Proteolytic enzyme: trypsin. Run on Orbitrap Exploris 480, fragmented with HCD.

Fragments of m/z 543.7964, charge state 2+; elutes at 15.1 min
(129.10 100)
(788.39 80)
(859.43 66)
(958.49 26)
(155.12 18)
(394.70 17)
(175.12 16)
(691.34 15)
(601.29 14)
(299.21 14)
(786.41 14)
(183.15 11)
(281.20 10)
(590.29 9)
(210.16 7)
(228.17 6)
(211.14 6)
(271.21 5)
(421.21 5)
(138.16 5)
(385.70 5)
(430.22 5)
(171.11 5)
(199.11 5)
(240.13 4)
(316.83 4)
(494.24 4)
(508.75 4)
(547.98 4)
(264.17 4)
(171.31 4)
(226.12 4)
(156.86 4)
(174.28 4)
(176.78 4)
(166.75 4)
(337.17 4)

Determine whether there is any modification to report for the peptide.
The answer is no.

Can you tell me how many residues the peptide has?
11 residues.

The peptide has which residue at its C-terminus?
That is arginine (R).

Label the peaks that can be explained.
int. VA (171.11); y1 (175.12); int. PT (199.11); b2-18 (210.16); b2-17 (211.14); b2 (228.17); a3 (271.21); b3-18 (281.20); b3 (299.21); y7-18^2 (337.17); y8-18^2 (385.70); y8^2 (394.70); y9-18^2 (421.21); y9^2 (430.22); y6 (590.29); y7 (691.34); y8 (788.39); y9 (859.43); y10 (958.49)

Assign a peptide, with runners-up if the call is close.
KVAPTSAAADR
How sure: secure
Also possible: none in contention